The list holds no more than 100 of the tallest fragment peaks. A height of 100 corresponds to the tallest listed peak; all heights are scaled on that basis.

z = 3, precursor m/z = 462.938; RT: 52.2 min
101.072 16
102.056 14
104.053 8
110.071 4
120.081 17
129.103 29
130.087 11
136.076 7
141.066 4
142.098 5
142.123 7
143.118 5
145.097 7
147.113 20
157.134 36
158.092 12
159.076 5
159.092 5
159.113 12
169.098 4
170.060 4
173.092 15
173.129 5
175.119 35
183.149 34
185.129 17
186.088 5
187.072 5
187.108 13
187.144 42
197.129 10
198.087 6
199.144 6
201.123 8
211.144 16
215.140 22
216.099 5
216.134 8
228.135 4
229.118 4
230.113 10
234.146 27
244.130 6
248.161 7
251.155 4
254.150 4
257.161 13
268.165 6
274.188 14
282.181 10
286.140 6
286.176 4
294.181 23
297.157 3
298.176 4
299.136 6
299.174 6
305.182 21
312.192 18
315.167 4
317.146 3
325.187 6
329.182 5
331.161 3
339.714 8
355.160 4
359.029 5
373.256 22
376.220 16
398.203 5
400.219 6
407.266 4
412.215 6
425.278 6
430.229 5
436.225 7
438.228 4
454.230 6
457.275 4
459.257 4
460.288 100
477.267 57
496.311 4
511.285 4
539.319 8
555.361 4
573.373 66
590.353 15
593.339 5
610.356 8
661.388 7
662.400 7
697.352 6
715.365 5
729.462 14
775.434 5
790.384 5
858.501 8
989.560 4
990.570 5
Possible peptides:
  ITQSVEGVLSVVR (99%)
Molecular formula: C60H107N17O20
Matched intensity: 39%
Bonds covered: 10 of 12
Residues whose order the peaks leave open: I1-T2, Q3-S4
Ion assignments: 101.07 is imm. Q, 102.06 is imm. E, 158.09 is y1-NH3, 175.12 is y1, 187.14 is a2, 197.13 is b2-H2O, 215.14 is b2, 257.16 is y2-NH3, 268.17 is internal SVV-H2O, 274.19 is y2, 286.14 is internal VEG, 286.18 is internal SVV, 297.16 is internal QSV-H2O, 299.14 is internal TQS-H2O, 315.17 is internal QSV, 317.15 is internal TQS, 325.19 is b3-H2O, 373.26 is y3, 412.22 is b4-H2O, 430.23 is b4, 460.29 is y4, 511.29 is b5-H2O, 555.36 is y5-H2O, 573.37 is y5, 697.35 is b7-H2O, 715.37 is b7, 729.46 is y7, 858.50 is y8

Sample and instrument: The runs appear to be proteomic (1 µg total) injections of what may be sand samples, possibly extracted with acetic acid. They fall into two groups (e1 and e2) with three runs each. Digestion: trypsin. Which fragmentation method? HCD.